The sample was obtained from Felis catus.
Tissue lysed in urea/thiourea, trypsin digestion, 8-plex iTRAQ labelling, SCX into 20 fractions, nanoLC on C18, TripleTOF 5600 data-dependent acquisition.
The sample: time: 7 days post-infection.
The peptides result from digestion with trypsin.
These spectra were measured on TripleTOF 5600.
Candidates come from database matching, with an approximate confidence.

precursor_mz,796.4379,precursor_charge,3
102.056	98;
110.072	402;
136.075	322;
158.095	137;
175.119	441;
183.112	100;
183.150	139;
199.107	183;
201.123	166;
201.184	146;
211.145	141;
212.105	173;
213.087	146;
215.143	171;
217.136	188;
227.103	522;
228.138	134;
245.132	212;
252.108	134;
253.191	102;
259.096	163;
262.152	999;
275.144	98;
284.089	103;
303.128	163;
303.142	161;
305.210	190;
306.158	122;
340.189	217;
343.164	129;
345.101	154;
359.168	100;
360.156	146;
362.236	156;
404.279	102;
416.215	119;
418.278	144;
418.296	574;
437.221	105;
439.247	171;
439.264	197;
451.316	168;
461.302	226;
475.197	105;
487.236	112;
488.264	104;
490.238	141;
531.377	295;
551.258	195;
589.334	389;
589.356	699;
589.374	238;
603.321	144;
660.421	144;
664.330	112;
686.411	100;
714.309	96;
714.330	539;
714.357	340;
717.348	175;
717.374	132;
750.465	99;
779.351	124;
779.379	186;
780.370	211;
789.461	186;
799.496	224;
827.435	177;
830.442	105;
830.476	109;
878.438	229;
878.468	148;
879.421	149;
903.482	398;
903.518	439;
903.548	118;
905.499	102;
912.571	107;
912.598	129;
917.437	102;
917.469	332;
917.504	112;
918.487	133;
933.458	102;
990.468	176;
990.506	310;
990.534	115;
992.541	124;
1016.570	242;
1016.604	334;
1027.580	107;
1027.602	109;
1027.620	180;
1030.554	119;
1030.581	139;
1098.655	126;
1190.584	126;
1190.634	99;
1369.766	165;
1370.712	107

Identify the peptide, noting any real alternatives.
[iTRAQ8plex]-GVQPLLDAVTVYLPSPEER, 0.99

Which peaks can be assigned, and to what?
175.119 y1; 714.330 y6; 827.435 y7; 990.506 y8; 1190.584 y10; 362.236 b1; 461.302 b2; 589.356 b3; 686.411 b4; 799.496 b5; 912.571 b6; 1027.602 b7; 1098.655 b8; 158.095 y1-NH3; 487.236 y8-NH3++; 102.056 E immonium; 136.075 Y immonium; 305.210 whole tag